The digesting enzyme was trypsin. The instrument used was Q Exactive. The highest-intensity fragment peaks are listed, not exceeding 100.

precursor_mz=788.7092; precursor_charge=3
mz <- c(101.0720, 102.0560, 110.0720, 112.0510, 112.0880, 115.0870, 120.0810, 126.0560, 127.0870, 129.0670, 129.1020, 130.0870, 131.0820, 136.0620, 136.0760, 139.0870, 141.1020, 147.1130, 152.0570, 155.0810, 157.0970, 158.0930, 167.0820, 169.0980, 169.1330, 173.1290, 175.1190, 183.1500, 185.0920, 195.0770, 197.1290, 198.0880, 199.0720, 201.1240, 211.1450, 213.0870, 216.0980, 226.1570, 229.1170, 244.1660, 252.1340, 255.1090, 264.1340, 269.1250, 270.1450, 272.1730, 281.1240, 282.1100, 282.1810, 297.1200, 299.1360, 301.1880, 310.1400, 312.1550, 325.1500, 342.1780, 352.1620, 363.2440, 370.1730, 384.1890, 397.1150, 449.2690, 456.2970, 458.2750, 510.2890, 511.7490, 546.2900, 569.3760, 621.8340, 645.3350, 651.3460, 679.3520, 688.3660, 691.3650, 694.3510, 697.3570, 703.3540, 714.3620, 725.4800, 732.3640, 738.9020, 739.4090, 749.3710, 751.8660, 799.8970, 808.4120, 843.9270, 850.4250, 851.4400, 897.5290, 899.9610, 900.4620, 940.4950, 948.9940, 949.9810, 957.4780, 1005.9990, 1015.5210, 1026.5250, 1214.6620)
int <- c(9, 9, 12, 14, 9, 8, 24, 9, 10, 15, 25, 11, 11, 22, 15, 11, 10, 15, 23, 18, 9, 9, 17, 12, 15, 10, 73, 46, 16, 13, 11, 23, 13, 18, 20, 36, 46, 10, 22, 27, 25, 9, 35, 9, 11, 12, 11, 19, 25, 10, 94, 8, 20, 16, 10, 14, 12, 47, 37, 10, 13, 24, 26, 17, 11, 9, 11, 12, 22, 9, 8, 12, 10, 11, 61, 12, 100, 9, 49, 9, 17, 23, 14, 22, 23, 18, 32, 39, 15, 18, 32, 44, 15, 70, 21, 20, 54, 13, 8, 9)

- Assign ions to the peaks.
  175.1190 = y1 +R, 456.2970 = y4 +PIA, 725.4800 = y6 +IR, 363.2440 = y6++, 897.5290 = y8 +GD, 449.2690 = y8++, 694.3510 = y13++, 751.8660 = y14++ +D, 808.4120 = y15++ +L, 843.9270 = y16++ +A, 900.4620 = y17++ +I, 948.9940 = y18++ +P, 216.0980 = b2 +TN, 397.1150 = b3 +T[+79.9663], 158.0930 = y1-NH3, 799.8970 = y15-NH3++, 198.0880 = b2-H2O, 199.0720 = b2-NH3, 299.1360 = b3-H3PO4, 370.1730 = b4-H3PO4, 651.3460 = b7-H3PO4, 282.1810 = internal API, 112.0880 = imm R-NH3

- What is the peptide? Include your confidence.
  TNT[+79.9663]APIALDSNSSDGDIRPIAR (98%)

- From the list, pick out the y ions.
  y1, y4, y6, y8, y13, y14, y15, y16, y17 and y18.

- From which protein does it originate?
  Vacuolar membrane protein (NCU03928, Q7RZC6), residues 1023 to 1044.

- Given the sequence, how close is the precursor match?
  The mass error is -2.6 ppm, as the calculated m/z is 788.7112.

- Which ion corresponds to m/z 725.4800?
  At m/z 725.4800 the ion is y6, which denotes the last 6 residues (IRPIAR), charge 1+.